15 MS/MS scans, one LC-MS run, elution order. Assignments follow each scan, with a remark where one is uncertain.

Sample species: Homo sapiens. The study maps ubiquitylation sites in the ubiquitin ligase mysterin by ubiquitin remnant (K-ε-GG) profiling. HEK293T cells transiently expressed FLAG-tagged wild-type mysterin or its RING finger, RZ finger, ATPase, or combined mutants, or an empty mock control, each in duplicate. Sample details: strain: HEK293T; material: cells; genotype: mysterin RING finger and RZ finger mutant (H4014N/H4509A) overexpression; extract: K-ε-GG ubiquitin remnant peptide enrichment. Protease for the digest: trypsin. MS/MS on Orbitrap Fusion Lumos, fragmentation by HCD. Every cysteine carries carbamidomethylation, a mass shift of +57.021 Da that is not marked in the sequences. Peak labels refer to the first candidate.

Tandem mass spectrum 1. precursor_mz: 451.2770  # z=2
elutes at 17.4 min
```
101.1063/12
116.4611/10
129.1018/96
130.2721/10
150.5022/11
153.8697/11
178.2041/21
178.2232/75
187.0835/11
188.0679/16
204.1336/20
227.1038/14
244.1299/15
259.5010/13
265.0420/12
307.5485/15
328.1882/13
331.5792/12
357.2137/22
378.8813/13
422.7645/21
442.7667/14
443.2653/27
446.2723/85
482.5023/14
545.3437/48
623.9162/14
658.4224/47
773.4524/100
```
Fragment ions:
- 101.11: a1
- 129.10: y1-H2O
- 204.13: y2
- 227.10: b2-NH3
- 244.13: b2
- 328.19: internal DLV
- 357.21: b3
- 442.77: parent-NH3^2
- 446.27: y3
- 545.34: y4
- 658.42: y5
- 773.45: y6
Interpretation: KDLVK[GG]GK (more likely than not, 80%) or KDLVKGK[GG] (less likely, 15%)
Protein match: E3 ubiquitin-protein ligase RNF213 (RNF213, Q63HN8); Taxon: Homo sapiens; Precursor neutral mass: 900.539 Da

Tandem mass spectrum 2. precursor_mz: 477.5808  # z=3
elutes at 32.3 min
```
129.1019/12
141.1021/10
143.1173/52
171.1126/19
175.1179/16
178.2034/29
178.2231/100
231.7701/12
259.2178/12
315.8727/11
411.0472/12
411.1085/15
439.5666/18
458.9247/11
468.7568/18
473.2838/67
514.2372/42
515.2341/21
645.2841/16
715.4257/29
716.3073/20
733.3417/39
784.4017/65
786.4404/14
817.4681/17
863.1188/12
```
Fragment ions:
- 175.12: y1
- 473.28: y4
- 514.24: b4
- 645.28: b5
- 715.43: y5
- 716.31: b6
Interpretation: RNENMAK[GG]GLQR (almost certain, 99%)
Protein match: Signal recognition particle subunit SRP68 (SRP68, Q9UHB9); Taxon: Homo sapiens; Precursor neutral mass: 1429.721 Da

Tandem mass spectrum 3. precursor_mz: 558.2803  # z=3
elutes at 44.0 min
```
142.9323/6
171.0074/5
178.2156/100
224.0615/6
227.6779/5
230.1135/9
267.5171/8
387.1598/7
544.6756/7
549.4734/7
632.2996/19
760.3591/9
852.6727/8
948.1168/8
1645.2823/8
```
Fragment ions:
- 230.11: b2
- 387.16: y3-NH3
- 632.30: y5
- 760.36: y6
Interpretation: TQEK[GG]AQLQDLNDR (highly likely, 90%)
Protein match: Neurofilament light polypeptide (NEFL, P07196); Taxon: Homo sapiens; Precursor neutral mass: 1671.819 Da

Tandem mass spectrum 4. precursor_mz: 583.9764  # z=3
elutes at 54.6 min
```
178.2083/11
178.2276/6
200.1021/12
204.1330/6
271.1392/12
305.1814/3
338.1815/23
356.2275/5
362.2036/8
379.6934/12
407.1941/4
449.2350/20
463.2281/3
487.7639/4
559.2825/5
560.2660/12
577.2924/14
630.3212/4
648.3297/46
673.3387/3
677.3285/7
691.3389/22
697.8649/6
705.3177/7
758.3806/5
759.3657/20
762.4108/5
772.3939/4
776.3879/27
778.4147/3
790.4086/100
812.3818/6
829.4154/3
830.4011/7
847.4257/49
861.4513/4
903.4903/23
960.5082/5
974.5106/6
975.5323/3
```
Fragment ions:
- 362.20: b6-NH3^2
- 379.69: y7-H2O^2
- 487.76: b8^2
- 758.38: y7-H2O
- 759.37: y7-NH3
- 776.39: y7
- 829.42: y8-H2O
- 830.40: y8-NH3
- 847.43: y8
- 903.49: b7
Interpretation: QLQEKIYAVEGTQSR (about even, 45%) or QLQEKYIAVEGTQSR (less likely, 10%) or something unlisted (about even, 45%)
Precursor neutral mass: 1748.907 Da

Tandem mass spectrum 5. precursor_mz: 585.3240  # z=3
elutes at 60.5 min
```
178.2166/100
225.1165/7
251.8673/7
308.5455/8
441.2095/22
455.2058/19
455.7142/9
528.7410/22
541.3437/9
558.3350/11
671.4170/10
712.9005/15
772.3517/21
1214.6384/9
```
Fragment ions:
- 558.34: y5
- 671.42: y6
Interpretation: QGSPLTQK[GG]ELAQLAR (about even, 60%) or something unlisted (about even, 40%)
Precursor neutral mass: 1752.950 Da

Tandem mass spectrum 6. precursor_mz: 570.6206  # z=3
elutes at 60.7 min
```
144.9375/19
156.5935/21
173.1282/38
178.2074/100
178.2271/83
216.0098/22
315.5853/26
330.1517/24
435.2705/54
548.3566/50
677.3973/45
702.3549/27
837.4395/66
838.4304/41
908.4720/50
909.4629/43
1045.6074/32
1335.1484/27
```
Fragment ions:
- 435.27: y3
- 548.36: y4
- 677.40: y5
- 837.44: y6
- 908.47: y7
Interpretation: LGQCTK[GG]ACELFLR (highly likely, 90%)
Protein match: Exocyst complex component 8 (EXOC8, Q8IYI6); Taxon: Homo sapiens; Precursor neutral mass: 1708.840 Da

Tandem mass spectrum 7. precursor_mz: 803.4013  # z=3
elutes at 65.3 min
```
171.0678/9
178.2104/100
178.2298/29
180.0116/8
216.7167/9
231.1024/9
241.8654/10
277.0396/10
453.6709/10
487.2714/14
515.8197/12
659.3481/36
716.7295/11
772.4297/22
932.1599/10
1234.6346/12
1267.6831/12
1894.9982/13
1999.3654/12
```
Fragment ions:
- 487.27: y5
- 659.35: y7
- 772.43: y8
Interpretation: LNDGSQITYEK[GG]CLIATGGTPR (about even, 60%) or something unlisted (about even, 40%)
Precursor neutral mass: 2407.182 Da

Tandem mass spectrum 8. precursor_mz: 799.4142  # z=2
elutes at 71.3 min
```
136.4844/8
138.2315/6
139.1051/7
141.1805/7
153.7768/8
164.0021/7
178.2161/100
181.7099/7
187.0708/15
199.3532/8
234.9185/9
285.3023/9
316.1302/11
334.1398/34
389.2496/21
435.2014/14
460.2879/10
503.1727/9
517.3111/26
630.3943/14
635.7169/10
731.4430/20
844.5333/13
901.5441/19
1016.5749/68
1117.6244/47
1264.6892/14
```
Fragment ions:
- 389.25: b3
- 435.20: y3
- 517.31: b4
- 1016.57: b7
Interpretation: LFKQEKK[GG]M[Oxidation]QCK (about even, 55%) or LFKQEK[GG]KM[Oxidation]QCK (less likely, 25%) or something unlisted (less likely, 20%)
Protein match: Interleukin-1 receptor-associated kinase 3 (IRAK3, Q9Y616); Taxon: Homo sapiens; Precursor neutral mass: 1596.814 Da

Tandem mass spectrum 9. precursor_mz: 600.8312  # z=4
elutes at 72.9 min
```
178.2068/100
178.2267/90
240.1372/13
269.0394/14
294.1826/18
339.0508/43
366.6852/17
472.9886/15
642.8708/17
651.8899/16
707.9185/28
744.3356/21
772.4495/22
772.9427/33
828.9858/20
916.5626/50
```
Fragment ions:
- 294.18: y2
- 642.87: y10-NH3^2
- 707.92: y11^2
- 744.34: b7
- 772.45: y12^2
- 828.99: y13^2
- 916.56: y7
Interpretation: LTGDVEELEIQEKPALK[GG]VFK (highly likely, 90%)
Protein match: Cleavage and polyadenylation specificity factor subunit 3 (CPSF3, Q9UKF6); Taxon: Homo sapiens; Precursor neutral mass: 2399.296 Da

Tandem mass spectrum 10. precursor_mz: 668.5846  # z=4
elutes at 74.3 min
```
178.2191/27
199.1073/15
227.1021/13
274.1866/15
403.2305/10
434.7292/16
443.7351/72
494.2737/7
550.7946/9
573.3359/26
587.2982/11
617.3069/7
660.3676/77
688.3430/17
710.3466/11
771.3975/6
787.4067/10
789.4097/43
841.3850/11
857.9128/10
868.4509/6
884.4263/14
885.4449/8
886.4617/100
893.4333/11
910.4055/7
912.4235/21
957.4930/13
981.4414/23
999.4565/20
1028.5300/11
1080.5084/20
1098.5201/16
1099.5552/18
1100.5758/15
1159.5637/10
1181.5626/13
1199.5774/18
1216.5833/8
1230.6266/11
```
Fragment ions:
- 199.11: internal PE-CO
- 227.10: internal PE
- 274.19: y2
- 403.23: y3
- 434.73: y8-H2O^2
- 443.74: y8^2
- 494.27: b5
- 573.34: y5
- 587.30: y16^3
- 660.37: y6
- 710.35: b7
- 771.40: y7-H2O
- 787.41: y14^2
- 789.41: y7
- 841.39: b8
- 857.91: b16^2
- 868.45: y8-H2O
- 884.43: b17-H2O^2
- 886.46: y8
- 893.43: b17^2
- 912.42: b9
- 957.49: y9
- 981.44: b10-H2O
- 999.46: b10
- 1028.53: y10
- 1080.51: b11-H2O
- 1098.52: b11
- 1159.56: y11
- 1181.56: b12-H2O
- 1199.58: b12
- 1230.63: y12
Interpretation: GLSVHTDMASVTK[GG]AMAAPESGLEVR (almost certain, 99%)
Protein match: Segment polarity protein dishevelled homolog DVL-2 (DVL2, O14641); Taxon: Homo sapiens; Precursor neutral mass: 2670.309 Da

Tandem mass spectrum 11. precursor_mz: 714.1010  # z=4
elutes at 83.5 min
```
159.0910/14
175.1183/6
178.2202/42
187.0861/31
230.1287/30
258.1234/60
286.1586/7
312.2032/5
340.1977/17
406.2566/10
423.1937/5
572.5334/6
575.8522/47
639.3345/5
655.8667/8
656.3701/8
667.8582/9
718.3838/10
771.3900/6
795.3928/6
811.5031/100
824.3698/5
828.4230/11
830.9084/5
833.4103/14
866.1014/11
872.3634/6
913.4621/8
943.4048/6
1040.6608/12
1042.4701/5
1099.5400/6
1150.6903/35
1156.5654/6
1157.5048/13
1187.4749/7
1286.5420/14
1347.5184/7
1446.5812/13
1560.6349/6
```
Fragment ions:
- 159.09: imm. W
- 175.12: y1
- 230.13: a2
- 258.12: b2
- 312.20: internal PK[GG]-CO
- 340.20: internal PK[GG]
- 406.26: y7^2
- 575.85: y9^2
- 655.87: y10^2
- 656.37: y10^2 isotope
- 811.50: y7
- 866.10: y21^3
- 1150.69: y9
Interpretation: AWVWNTHADFADECPK[GG]PELLAIR (about even, 60%) or something unlisted (about even, 40%)
Precursor neutral mass: 2852.375 Da

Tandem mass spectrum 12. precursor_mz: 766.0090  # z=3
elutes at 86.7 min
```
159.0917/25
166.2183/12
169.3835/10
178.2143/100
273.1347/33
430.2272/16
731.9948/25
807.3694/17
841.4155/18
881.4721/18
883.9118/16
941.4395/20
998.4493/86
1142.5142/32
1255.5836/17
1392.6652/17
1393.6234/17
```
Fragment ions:
- 159.09: imm. W
- 273.13: a2
- 430.23: y4
- 841.42: y7
- 998.45: y15^2
- 1142.51: y9
- 1255.58: y10
- 1392.67: y11
Interpretation: NWDDMK[GG]HLWDYTFGPEK (highly likely, 90%)
Protein match: Actin-related protein 2 (ACTR2, P61160); Taxon: Homo sapiens; Precursor neutral mass: 2295.005 Da

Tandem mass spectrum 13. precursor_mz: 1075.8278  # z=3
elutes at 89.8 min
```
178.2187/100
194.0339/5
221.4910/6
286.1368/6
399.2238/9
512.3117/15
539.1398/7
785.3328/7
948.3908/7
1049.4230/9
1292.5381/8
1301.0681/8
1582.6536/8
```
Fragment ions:
- 286.14: b3
- 399.22: b4
- 512.31: b5
- 785.33: y6
- 948.39: y7
- 1049.42: y8
- 1292.54: y21-NH3^2
- 1301.07: y21^2
- 1582.65: y11
Interpretation: LGDLLISQFSGPSAEQMCK[GG]TYSEFCSR (highly likely, 90%)
Protein match: Rho guanine nucleotide exchange factor 2 (ARHGEF2, Q92974); Taxon: Homo sapiens; Precursor neutral mass: 3224.462 Da

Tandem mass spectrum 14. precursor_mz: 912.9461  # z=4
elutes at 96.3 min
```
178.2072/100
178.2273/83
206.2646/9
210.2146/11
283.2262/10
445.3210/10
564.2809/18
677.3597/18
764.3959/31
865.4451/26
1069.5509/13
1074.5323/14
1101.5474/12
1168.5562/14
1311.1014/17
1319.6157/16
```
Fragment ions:
- 564.28: y4
- 677.36: y5
- 764.40: y6
- 865.45: y7
- 1069.55: y9
- 1101.55: b9
Interpretation: K[GG]LADQCTGLQGFLVFHSFGGGTGSGFTSLLM[Oxidation]ER (about even, 60%) or something unlisted (about even, 40%)
Precursor neutral mass: 3647.755 Da

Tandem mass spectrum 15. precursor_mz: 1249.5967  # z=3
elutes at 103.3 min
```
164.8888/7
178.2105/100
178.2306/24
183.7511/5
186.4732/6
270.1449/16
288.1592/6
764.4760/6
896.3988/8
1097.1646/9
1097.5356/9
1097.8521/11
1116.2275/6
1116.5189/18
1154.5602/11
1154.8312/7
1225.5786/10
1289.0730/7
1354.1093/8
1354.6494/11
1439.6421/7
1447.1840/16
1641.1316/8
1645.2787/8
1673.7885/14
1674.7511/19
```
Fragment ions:
- 270.14: b3-H2O
- 288.16: b3
- 1354.11: y21^2
- 1447.18: y22^2
- 1645.28: y26^2
- 1673.79: y27^2
Interpretation: STVIGPGELWMQVDDCVVAQNMHELFLEK[GG]MR (about even, 60%) or something unlisted (about even, 40%)
Precursor neutral mass: 3745.768 Da